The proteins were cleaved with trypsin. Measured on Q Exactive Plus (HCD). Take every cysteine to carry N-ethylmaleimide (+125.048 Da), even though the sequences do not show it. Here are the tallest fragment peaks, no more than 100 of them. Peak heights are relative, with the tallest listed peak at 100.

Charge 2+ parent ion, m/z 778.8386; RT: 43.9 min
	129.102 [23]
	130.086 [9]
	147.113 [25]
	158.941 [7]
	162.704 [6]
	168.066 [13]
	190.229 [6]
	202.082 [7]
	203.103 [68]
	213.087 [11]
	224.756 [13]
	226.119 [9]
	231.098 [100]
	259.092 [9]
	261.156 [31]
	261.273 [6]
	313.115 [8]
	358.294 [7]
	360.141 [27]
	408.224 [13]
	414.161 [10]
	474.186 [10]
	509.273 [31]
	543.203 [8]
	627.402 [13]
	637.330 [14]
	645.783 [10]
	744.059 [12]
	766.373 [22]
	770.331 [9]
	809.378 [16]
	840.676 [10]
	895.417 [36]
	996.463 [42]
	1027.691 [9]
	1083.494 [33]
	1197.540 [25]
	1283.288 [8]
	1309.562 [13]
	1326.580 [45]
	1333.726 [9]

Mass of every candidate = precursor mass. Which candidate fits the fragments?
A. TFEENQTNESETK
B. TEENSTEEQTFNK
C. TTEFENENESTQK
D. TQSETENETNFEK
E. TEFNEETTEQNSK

B = TEENSTEEQTFNK.

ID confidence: almost certain
Annotation:
y1-H2O+: 129.102
y1-NH3+: 130.086
y1+: 147.113
internal NS: 202.082
a2+: 203.103
b2-H2O+: 213.087
b2+: 231.098
internal EE: 259.092
y2+: 261.156
b3+: 360.141
y3+: 408.224
b4+: 474.186
y4+: 509.273
b5-H2O+: 543.203
y5+: 637.330
y6+: 766.373
prec-NH3++: 770.331
y7+: 895.417
y8+: 996.463
y9+: 1083.494
y10+: 1197.540
y11-NH3+: 1309.562
y11+: 1326.580